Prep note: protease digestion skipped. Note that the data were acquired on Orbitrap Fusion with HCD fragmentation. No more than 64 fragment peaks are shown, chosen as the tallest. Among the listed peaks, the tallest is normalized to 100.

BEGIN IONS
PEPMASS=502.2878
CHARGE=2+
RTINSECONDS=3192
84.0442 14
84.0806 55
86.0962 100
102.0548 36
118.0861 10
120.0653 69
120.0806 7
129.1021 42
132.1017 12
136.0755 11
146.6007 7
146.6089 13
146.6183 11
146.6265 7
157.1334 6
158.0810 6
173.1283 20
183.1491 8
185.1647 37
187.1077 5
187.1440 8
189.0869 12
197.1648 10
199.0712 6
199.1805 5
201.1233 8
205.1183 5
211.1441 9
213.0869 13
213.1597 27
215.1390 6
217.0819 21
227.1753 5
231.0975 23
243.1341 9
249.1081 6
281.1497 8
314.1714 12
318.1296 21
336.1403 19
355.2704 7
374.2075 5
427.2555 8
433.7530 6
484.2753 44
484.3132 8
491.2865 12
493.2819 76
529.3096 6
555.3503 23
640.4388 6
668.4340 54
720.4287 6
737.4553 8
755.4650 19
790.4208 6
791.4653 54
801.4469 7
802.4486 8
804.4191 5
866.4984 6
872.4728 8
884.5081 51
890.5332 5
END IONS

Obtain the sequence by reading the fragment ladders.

The precursor sits at m/z 502.2878 with charge 2+, so the neutral mass is 1002.561 Da.

y ions, from the C-terminus, starting at water plus a proton (19.018):
y1 120.0653: +101.0475 = T
y2 249.1081: +129.0428 = E
y3 336.1403: +87.0322 = S
How far from the last y ion to MH+? 667.43 = unidentified residues

b ladder, starting at 1.007 for a proton, read from the N-terminus:
b(n) 355.2704: +354.2631 = unidentified residues
b(n) 484.3132: +129.0428 = E
b(n) 555.3503: +71.0371 = A
b(n) 668.4340: +113.0837 = L/I
b(n) 755.4650: +87.0310 = S
b(n) 884.5081: +129.0431 = E
Going from the last b ion to the whole peptide (MH+ minus water): 101.05 = T

Combined: [354.2631]EALSET. These steps give only the mass of each gap. Each L may be isoleucine.

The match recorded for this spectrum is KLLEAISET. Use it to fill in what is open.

354.2631 Da is KLL, whose residues add up to 354.263.
The peptide's calculated mass is 1002.560 Da.

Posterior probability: 99%
Annotation:
y(1)	120.0653
y(2)	249.1081
y(3)	336.1403
b(3)	355.2704
b(4)	484.3132
b(5)	555.3503
b(6)	668.4340
b(7)	755.4650
b(8)	884.5081
y(1)-H2O	102.0548
y(2)-H2O	231.0975
y(3)-H2O	318.1296
b(7)-H2O	737.4553
b(8)-H2O	866.4984
b(8)-H2O++	433.7530
a(6)	640.4388
precursor-H2O++	493.2819
int(IS-CO)	173.1283
int(SE-CO)	189.0869
int(SE-H2O)	199.0712
int(LL-CO)	199.1805
int(IS)	201.1233
int(LE-CO)	215.1390
int(SE)	217.0819
int(LL)	227.1753
int(LE)	243.1341
int(LEA)	314.1714
int(LLEA)	427.2555
immonium E-H2O	84.0442
immonium K-NH3	84.0806
immonium L/I	86.0962